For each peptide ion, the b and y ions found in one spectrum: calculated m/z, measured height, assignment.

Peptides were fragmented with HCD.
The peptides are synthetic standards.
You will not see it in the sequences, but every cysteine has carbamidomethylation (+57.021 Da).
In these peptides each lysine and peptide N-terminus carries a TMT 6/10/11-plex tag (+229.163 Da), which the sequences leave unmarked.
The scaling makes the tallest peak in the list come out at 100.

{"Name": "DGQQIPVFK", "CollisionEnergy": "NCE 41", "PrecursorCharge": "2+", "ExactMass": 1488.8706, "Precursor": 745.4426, "mass_to_charge": [345.197,376.276,402.219,523.344,530.277,622.413,658.336,719.465,771.420,832.549,868.473,967.541], "ab": [28,32,17,40,64,8,100,57,21,4,3,2], "label": ["b1","y1","b2","y2","b3","y3","b4","y4","b5","y5","b6","b7"]}

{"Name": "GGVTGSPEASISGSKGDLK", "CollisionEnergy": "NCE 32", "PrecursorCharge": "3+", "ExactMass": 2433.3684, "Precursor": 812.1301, "mass_to_charge": [287.192,344.213,376.276,443.282,489.360,509.837,544.329,553.353,581.863,601.351,604.387,625.379,661.408,681.922,688.383,725.438,760.956,874.004,887.491,914.478,916.002,917.520,946.030,973.515,985.515,996.554,1018.666,1030.057,1072.547,1074.599,1162.720,1185.631,1249.752,1272.663], "ab": [4,8,21,31,100,6,18,9,22,10,5,40,24,14,45,16,30,43,17,15,7,7,15,81,7,21,4,9,11,7,7,5,11,3], "label": ["b1","b2","y1","b3","y2","y5²⁺","b4","y6²⁺","y7²⁺","b5","y3","y8²⁺","y4","y9²⁺","b6","y10²⁺","y11²⁺","y13²⁺","b15²⁺","b8","b16²⁺","y14²⁺","y15²⁺","b17²⁺","b9","y16²⁺","y5","b18²⁺","b10","y18²⁺","y7","b11","y8","b12"]}

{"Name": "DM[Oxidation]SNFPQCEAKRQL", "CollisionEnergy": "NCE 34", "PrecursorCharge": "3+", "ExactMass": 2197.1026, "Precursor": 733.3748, "mass_to_charge": [132.102,260.160,345.197,387.263,416.262,422.782,487.303,492.233,567.319,579.265,631.348,679.874,693.307,753.408,773.519,810.430,840.376,844.557,853.946,1133.630,1261.688,1358.741], "ab": [5,3,100,6,14,51,11,12,12,8,5,82,29,29,5,46,23,9,31,9,9,29], "label": ["y1","y2","b1","y4²⁺","y3","y5²⁺","y6²⁺","b2","y7²⁺","b3","y8²⁺","y9²⁺","b4","y10²⁺","y4","y11²⁺","b5","y5","y12²⁺","y7","y8","y9"]}

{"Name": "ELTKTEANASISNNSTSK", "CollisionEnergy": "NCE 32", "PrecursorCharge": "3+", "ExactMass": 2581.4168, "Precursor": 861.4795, "mass_to_charge": [359.213,376.276,463.308,465.805,472.297,483.756,516.329,564.355,573.345,580.850,616.369,651.387,673.390,708.909,752.425,765.430,808.967,852.483,879.473,909.504,930.602,966.505,1005.547,1010.042,1031.650,1056.071,1060.565,1079.589,1112.613,1160.693,1166.621,1231.730,1237.659,1345.773,1351.702,1422.739], "ab": [19,24,31,10,7,2,10,29,5,49,27,36,51,61,100,28,59,43,32,20,2,86,4,5,3,4,6,13,5,3,17,3,6,4,4,4], "label": ["b1","y1","y2","b4²⁺","b2","y7²⁺","b5²⁺","y3","b3","b6²⁺","b7²⁺","y4","b8²⁺","b9²⁺","b10²⁺","y5","b11²⁺","b12²⁺","y6","b13²⁺","b4","y7","y15²⁺","b15²⁺","b5","y16²⁺","b16²⁺","y8","y17²⁺","b6","y9","b7","y10","b8","y11","y12"]}